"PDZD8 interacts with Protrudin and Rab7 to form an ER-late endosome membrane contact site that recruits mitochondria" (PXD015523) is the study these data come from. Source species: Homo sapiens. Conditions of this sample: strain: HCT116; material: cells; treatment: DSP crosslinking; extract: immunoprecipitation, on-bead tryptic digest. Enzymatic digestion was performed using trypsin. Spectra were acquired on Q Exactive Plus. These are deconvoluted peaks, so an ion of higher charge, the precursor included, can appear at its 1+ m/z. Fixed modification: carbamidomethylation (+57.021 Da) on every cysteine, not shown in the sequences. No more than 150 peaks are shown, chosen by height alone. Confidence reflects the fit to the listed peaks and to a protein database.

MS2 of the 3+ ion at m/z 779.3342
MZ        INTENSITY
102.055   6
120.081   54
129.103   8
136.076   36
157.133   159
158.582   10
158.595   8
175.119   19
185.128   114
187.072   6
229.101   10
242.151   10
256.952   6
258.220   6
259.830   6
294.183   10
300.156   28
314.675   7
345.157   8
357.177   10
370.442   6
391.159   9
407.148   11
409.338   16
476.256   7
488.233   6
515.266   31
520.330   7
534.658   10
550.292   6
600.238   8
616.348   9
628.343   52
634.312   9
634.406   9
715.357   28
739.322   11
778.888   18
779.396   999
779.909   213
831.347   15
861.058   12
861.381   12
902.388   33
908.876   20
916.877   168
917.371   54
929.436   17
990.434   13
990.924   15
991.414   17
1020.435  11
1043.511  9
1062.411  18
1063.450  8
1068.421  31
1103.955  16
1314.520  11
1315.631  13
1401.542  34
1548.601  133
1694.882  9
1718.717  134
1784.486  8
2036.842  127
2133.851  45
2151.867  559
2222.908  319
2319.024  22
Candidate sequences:
  IADGFNGIFSDHCYSVCSMR: 99%
PTMs: only the fixed ones
Formula: C99H146N28O32S3
Monoisotopic mass: 2334.9820 Da
Mass error: -0.5 ppm
Intensity explained: 54%
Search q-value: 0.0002
Order taken from the database: S10-D11, S15-M19
Annotation:
120.081: imm F
136.076: imm Y
157.133: a2
175.119: y1
185.128: b2
187.072: internal-AD
300.156: b3
357.177: b4
391.159: internal-ADGF
600.238: y9^2+
739.322: y6
831.347: y13^2+
902.388: y7
916.877: y15^2+
917.371: y15^2+ isotope
1062.411: y8
1401.542: y11
1548.601: y12
1718.717: y14
2036.842: y17
2133.851: y18-H2O
2151.867: y18
2222.908: y19